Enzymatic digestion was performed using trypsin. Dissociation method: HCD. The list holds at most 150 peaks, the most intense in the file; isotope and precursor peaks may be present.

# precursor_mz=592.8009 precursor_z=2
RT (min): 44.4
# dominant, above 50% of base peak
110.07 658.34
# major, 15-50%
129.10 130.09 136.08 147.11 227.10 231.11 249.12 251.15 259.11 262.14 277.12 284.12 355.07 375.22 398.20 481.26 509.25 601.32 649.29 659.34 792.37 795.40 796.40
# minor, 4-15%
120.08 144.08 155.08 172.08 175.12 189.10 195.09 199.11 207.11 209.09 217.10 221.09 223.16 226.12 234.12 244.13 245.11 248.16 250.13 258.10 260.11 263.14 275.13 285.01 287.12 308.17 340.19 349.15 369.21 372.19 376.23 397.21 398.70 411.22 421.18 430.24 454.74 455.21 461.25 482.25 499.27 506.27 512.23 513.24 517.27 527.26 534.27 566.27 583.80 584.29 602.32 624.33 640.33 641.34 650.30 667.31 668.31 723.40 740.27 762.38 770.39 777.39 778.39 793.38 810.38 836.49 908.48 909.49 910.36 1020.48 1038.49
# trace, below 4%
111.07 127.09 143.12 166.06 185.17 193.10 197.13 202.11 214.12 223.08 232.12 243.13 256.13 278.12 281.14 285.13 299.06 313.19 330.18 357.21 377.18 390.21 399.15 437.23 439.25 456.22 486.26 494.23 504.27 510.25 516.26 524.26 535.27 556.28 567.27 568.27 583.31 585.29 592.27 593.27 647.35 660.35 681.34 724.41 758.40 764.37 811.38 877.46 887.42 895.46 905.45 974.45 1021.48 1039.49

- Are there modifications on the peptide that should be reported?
  Yes - acetylation on the N-terminus.

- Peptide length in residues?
  Number of residues: 10.

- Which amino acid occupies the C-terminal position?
  K = lysine.

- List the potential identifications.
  {"(ac)-SFLHGPELDK": "very high"}

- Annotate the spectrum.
  Imm-H: 110.07
Imm-H 13C: 111.07
Imm-F: 120.08
int GP-CO: 127.09
y1-H2O: 129.10
y1-NH3: 130.09
y1: 147.11
int GP: 155.08
int HG: 195.09
int PE-CO: 199.11
int PE-H2O: 209.09
int LH-CO: 223.16
int PE: 227.10
int EL: 243.13
y2-H2O: 244.13
y2-NH3: 245.11
a2: 249.12
a2 13C: 250.13
int LH: 251.15
b2-H2O: 259.11
b2-H2O 13C: 260.11
y2: 262.14
y2 13C: 263.14
b2: 277.12
b2 13C: 278.12
int GPE: 284.12
int GPE 13C: 285.13
int LHG: 308.17
int PEL: 340.19
y3-H2O: 357.21
b3-H2O: 372.19
y3: 375.22
y3 13C: 376.23
b3: 390.21
int GPEL: 397.21
y7++: 398.20
y7++ 13C: 398.70
int HGPE: 421.18
y8++: 454.74
y4-H2O: 486.26
a4: 499.27
y4: 504.27
b4-H2O: 509.25
b4-H2O 13C: 510.25
b4: 527.26
b5-H2O: 566.27
b5-H2O 13C: 567.27
y5-H2O: 583.31
precursor-H2O++: 583.80
b5: 584.29
b5 13C: 585.29
y5: 601.32
y5 13C: 602.32
y6-H2O: 640.33
y6-H2O 13C: 641.34
y6: 658.34
y6 13C: 659.34
y6 13C2: 660.35
y7-H2O: 777.39
y7-H2O 13C: 778.39
b7-H2O: 792.37
b7-H2O 13C: 793.38
y7: 795.40
y7 13C: 796.40
b7: 810.38
b7 13C: 811.38
b8-H2O: 905.45
y8: 908.48
y8 13C: 909.49
b9-H2O: 1020.48
b9-H2O 13C: 1021.48
b9: 1038.49
b9 13C: 1039.49

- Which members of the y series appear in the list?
  y1, y2, y3, y4, y5, y6, y7 and y8.

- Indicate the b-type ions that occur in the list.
  b2, b3, b4, b5, b7 and b9.